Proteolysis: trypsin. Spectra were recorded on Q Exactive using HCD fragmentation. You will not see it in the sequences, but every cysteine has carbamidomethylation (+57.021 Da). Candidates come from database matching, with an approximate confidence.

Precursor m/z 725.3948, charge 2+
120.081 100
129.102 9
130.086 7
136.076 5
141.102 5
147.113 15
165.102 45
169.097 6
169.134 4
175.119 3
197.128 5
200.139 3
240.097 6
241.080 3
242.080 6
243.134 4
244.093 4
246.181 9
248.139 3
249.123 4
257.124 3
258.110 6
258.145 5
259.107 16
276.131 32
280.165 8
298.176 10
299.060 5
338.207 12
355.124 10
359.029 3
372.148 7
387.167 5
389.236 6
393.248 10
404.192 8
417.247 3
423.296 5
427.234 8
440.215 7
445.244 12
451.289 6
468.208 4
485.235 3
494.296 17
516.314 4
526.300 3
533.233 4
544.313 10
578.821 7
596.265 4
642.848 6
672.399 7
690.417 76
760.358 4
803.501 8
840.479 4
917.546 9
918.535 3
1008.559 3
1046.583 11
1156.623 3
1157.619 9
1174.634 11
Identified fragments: y1 +K = 147.113; y2 +V = 246.181; y3 +F = 393.248; y4 +T = 494.296; y6 +PV = 690.417; y7 +I = 803.501; y8 +N = 917.546; y9 +E = 1046.583; y10 +Q = 1174.634; b2 +FQ = 276.131; b3 +Q = 404.192; b4 +E = 533.233; b6 +NI = 760.358; y1-H2O = 129.102; y1-NH3 = 130.086; y6-H2O = 672.399; y10-H2O = 1156.623; y10-NH3 = 1157.619; y10-H2O^2 = 578.821; y11-H2O^2 = 642.848; b2-NH3 = 259.107; b3-NH3 = 387.167; a2 = 248.139; internal PV-CO = 169.134; internal PV = 197.128; internal QE-H2O = 240.097; internal EN = 244.093; internal TF = 249.123; internal QQ = 257.124; internal QE = 258.110; internal PVT-H2O = 280.165; internal PVT = 298.176; internal QEN = 372.148; internal PVTF = 445.244; internal QENI = 485.235; internal PVTFV = 544.313; Imm-F = 120.081
Assignment: FQQENIPVTFVK
Conf.: 99%
Other contenders: nothing close
PTMs: none
Matched intensity: 73%
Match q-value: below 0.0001
Observed mass: 1448.775 Da